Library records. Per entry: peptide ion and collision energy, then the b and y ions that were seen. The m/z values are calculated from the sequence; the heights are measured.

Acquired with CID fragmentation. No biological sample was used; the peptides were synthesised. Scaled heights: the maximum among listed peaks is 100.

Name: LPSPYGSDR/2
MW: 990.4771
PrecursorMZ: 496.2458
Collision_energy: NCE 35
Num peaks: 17
175.119 6 y1
211.144 15 b2
290.146 1 y2
298.176 22 b3
299.135 5 y5²⁺
347.661 27 y6²⁺
377.178 2 y3
391.177 44 y7²⁺
395.229 1 b4
434.199 20 y4
439.704 100 y8²⁺
558.292 2 b5
597.263 12 y5
694.315 74 y6
781.348 59 y7
817.373 8 b8
878.400 10 y8

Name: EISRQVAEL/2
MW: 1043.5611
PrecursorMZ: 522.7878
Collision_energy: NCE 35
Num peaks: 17
243.134 30 b2
261.145 15 y2
332.182 18 y3
392.719 4 b7²⁺
401.725 1 y7²⁺
431.250 4 y4
457.241 100 b8²⁺
458.267 2 y8²⁺
486.267 3 b4
559.309 4 y5
614.326 3 b5
713.394 18 b6
715.410 2 y6
784.431 31 b7
802.442 11 y7
913.474 13 b8
915.526 1 y8

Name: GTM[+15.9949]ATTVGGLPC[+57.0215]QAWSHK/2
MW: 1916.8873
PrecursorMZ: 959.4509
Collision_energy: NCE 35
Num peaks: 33
284.172 1 y2
371.204 5 y3
377.149 2 b4
478.197 2 b5
557.283 10 y4
579.244 2 b6
620.798 1 y11²⁺
628.320 5 y5
670.332 3 y12²⁺
678.313 1 b7
720.856 4 y13²⁺
756.379 4 y6
771.380 7 y14²⁺
792.356 2 b9
806.899 5 y15²⁺
880.416 6 y16²⁺
886.398 4 b17²⁺
905.440 24 b10
916.409 5 y7
930.940 6 y17²⁺
1013.462 100 y8
1126.546 11 y9
1162.523 4 b12
1183.568 21 y10
1240.589 90 y11
1290.582 2 b13
1339.658 18 y12
1361.619 2 b14
1440.705 16 y13
1541.753 3 y14
1547.698 3 b15
1612.790 2 y15
1634.730 1 b16